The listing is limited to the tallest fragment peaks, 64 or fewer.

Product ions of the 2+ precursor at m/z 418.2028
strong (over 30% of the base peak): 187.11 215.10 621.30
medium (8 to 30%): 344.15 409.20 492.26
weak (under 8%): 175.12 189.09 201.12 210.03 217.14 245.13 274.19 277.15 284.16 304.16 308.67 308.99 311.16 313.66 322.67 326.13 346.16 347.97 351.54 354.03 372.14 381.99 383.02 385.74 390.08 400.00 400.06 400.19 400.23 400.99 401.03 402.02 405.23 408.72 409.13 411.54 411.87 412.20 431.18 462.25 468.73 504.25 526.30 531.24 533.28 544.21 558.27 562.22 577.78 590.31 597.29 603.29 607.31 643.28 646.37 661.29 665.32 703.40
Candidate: DVESMVR
Reliability: 0.99
Modified residues: none
Calculated monoisotopic mass: 834.3906 Da
Precursor error: +0.6 ppm
Share of listed intensity explained: 72%
Protein: ATP-dependent protease ATPase subunit HslU (hslU, P63796)
Location: 99-105
Protein's organism: Staphylococcus aureus
Neutral mass: 834.391 Da
Stretches of unproven order: D1-V2
Labelled peaks:
175.12,y1 +R
274.19,y2 +V
405.23,y3 +M
492.26,y4 +S
621.30,y5 +E
311.16,y5^2
215.10,b2 +DV
344.15,b3 +E
431.18,b4 +S
562.22,b5 +M
661.29,b6 +V
603.29,y5-18
326.13,b3-18
544.21,b5-18
643.28,b6-18
187.11,a2
409.20,p-18^2

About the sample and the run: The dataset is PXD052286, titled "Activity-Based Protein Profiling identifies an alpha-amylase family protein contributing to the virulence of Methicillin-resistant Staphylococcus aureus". The sample was sourced from Staphylococcus aureus. Sample details: strain: USA300 JE2; material: cells; medium: tryptic soy agar with 100 mM MgCl2; time: 24 h growth; extract: streptavidin enrichment of probe-labelled proteins. The digest was prepared with trypsin. The mass spectrometer used was LTQ Orbitrap, with CID as the fragmentation method.